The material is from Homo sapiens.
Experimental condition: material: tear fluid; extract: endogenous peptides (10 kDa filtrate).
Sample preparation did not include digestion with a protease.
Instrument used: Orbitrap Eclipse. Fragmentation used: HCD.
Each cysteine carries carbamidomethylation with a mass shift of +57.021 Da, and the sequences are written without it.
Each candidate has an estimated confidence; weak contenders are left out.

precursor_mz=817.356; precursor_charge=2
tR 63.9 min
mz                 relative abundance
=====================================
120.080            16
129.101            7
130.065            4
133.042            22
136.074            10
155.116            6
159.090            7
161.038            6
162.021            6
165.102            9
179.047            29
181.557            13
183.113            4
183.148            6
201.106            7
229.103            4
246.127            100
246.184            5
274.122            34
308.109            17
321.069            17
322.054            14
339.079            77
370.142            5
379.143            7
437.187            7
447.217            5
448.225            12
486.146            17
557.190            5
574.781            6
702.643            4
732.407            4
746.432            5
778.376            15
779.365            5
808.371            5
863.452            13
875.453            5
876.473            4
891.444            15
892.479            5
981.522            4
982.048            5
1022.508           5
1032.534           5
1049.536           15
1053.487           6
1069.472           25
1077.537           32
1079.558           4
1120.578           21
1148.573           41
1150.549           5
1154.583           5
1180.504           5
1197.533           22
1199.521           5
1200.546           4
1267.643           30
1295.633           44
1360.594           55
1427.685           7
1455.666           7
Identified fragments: {"y1": 179.047, "y2": 339.079, "y3": 486.146, "y4": 557.190, "y8": 1069.472, "y9": 1197.533, "y10": 1360.594, "b2": 274.122, "b3": 437.187, "b6": 778.376, "b7": 891.444, "b8": 1077.537, "b9": 1148.573, "b9(2+)": 574.781, "b10": 1295.633, "b11": 1455.666, "y1-H2O": 161.038, "y2-H2O": 321.069, "y9-NH3": 1180.504, "a1": 133.042, "a2": 246.127, "a7": 863.452, "a8": 1049.536, "a9": 1120.578, "a10": 1267.643, "int. FC": 308.109, "int. AFC": 379.143, "imm. F": 120.080, "imm. Y": 136.074, "imm. W": 159.090}
ID: CIYQGRLWAFCC [99%]
Mods: only the fixed ones; Matched intensity: 78%; Cleavages seen: 9 of 11; Residues the ladder does not order: C1-I2, G5-R6